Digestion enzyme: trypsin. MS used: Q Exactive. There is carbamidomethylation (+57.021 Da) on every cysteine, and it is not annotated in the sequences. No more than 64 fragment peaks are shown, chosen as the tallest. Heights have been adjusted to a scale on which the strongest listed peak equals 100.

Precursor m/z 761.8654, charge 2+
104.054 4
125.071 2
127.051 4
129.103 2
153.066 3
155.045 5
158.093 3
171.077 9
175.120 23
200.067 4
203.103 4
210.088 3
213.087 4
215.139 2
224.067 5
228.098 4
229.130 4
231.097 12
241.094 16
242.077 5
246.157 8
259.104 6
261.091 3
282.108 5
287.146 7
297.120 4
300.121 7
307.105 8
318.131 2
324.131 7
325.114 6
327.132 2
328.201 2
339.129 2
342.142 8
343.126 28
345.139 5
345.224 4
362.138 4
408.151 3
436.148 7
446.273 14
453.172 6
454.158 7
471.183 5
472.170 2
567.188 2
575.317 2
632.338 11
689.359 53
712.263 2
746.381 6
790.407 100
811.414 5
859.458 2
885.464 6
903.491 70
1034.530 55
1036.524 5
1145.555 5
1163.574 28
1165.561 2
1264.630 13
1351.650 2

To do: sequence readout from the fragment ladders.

A precursor at m/z 761.8654 with charge 2+ means a neutral mass of 1521.716 Da.

y series, C-terminal residue first, counted from water plus a proton (19.018):
y1 175.120: +156.102 = R
y2 246.157: +71.037 = A
y3 345.224: +99.067 = V
y4 446.273: +101.049 = T
y5 575.317: +129.044 = E
y6 632.338: +57.021 = G
y7 689.359: +57.021 = G
y8 790.407: +101.048 = T
y9 903.491: +113.084 = L/I
y10 1034.530: +131.039 = M
y11 1163.574: +129.044 = E
y12 1264.630: +101.056 = T
y13 1351.650: +87.020 = S
Final y -> MH+: 171.07 = maybe G + N; order not shown

Reading, N- to C-terminus: [171.07]STEMLTGGETVAR (unresolved stretches are given as masses). L = Leu or Ile.

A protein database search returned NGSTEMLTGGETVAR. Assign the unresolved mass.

- NG: calculated 171.064, observed 171.07
Calculated mass 1521.709 Da; observed 1521.716 Da.

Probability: 99%
Ions assigned: 790.407 = y8, 903.491 = y9, 1034.530 = y10, 689.359 = y7, 1163.574 = y11, 343.126 = b4-NH3, 175.120 = y1, 241.094 = b3-H2O, 446.273 = y4, 1264.630 = y12, 231.097 = int. TE, 632.338 = y6, 342.142 = b4-H2O, 246.157 = y2, 300.121 = int. STE-H2O, 259.104 = b3, 242.077 = b3-NH3, 345.139 = int. TGGE, 1145.555 = y11-H2O, 471.183 = b5-H2O, 155.045 = b2-NH3, 229.130 = y2-NH3, 104.054 = imm. M, 362.138 = int. TEM, 203.103 = int. TE-CO, 345.224 = y3, 213.087 = int. TE-H2O, 261.091 = int. EM, 158.093 = y1-NH3, 1351.650 = y13, 472.170 = b5-NH3, 215.139 = int. LT, 328.201 = y3-NH3, 575.317 = y5, 318.131 = int. STE